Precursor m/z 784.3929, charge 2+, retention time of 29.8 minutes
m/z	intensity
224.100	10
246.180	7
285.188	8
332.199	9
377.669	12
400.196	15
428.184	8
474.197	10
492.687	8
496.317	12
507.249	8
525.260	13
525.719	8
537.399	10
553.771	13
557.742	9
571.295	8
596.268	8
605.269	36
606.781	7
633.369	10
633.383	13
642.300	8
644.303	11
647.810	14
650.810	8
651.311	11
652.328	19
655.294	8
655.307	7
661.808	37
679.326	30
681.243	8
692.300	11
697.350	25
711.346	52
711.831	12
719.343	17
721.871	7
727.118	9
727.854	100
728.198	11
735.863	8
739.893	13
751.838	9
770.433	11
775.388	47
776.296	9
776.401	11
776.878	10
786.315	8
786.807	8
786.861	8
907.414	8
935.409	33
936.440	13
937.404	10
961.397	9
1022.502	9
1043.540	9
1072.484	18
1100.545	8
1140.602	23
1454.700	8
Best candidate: LPGC[+57.0215]PC[+57.0215]LHHHIVK
Conf.: 99%
PTMs: carbamidomethylation on C4 and carbamidomethylation on C6
Chemical formula: C69H110N22O16S2
Mass error: -12.7 ppm
Cleavages seen: 11 of 12
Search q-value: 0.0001
Measured neutral mass: 1566.771 Da
Termini: one end was not made by the enzyme
Interpreted peaks:
246.18 y2
400.20 a4
428.18 b4
496.32 y4
525.26 int(LHHH)
596.27 b10-18(2+)
605.27 b10(2+)
633.38 y5
642.30 y10-17(2+)
650.81 y10(2+)
651.31 y10(2+)+i
661.81 b11(2+)
679.33 y11(2+)
711.35 b12(2+)
719.34 y12-17(2+)
727.85 y12(2+)
770.43 y6
775.39 prec-18(2+)
907.41 a8
935.41 b8
1043.54 y8
1072.48 b9
1140.60 y9
1454.70 y12

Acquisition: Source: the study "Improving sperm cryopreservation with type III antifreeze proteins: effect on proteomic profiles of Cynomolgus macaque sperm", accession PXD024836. Enzyme: trypsin. The instrument in this experiment was timsTOF Pro.